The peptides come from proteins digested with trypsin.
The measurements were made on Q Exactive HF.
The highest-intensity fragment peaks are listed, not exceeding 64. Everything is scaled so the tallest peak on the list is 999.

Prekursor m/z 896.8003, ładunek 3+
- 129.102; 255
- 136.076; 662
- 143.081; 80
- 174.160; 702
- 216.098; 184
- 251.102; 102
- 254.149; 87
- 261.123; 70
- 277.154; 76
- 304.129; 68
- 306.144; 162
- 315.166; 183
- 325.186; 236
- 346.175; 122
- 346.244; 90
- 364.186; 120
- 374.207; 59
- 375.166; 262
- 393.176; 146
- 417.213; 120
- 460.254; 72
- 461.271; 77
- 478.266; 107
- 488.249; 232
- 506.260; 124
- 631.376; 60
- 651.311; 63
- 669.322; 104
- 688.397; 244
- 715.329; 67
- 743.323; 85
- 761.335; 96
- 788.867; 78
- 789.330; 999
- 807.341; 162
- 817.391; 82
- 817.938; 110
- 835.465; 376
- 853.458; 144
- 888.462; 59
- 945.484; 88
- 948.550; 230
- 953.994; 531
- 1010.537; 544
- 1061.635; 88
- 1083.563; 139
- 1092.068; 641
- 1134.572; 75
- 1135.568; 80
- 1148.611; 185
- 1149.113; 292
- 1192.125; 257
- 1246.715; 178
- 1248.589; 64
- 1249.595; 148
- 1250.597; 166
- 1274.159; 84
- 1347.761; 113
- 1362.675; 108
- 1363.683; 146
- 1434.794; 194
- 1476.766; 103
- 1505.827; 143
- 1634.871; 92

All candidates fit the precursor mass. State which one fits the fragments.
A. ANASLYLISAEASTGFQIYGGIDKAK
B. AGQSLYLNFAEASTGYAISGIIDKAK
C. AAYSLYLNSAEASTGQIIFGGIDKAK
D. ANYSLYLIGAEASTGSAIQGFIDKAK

It's C: AAYSLYLNSAEASTGQIIFGGIDKAK.

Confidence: 99%
Peak identities: 136.076 -> immonium Y | 1092.068 -> y21++ | 1010.537 -> y20++ | 953.994 -> y19++ | 835.465 -> y8+ | 1149.113 -> y22++ 13C | 375.166 -> b4-H2O+ | 1192.125 -> y23++ | 129.102 -> y1-H2O+ | 688.397 -> y7+ | 488.249 -> b5-H2O+ | 948.550 -> y9+ | 1434.794 -> y14+ | 1148.611 -> y22++ | 315.166 -> int LNS | 1246.715 -> y12+ | 306.144 -> b3+ | 393.176 -> b4+ | 853.458 -> y17++ | 1505.827 -> y15+ | 1083.563 -> y21-NH3++ | 506.260 -> b5+ | 346.175 -> int YSL-H2O | 364.186 -> int YSL | 1347.761 -> y13+ | 817.938 -> y16++ | 478.266 -> a5+ | 669.322 -> b6+ | 251.102 -> int YS | 1634.871 -> y16+ | 346.244 -> y3+ | 1061.635 -> y10+ | 945.484 -> y19-NH3++ | 143.081 -> b2+ | 461.271 -> y4+ | 277.154 -> int LY | 651.311 -> b6-H2O+ | 631.376 -> y6+ | 888.462 -> y18-NH3++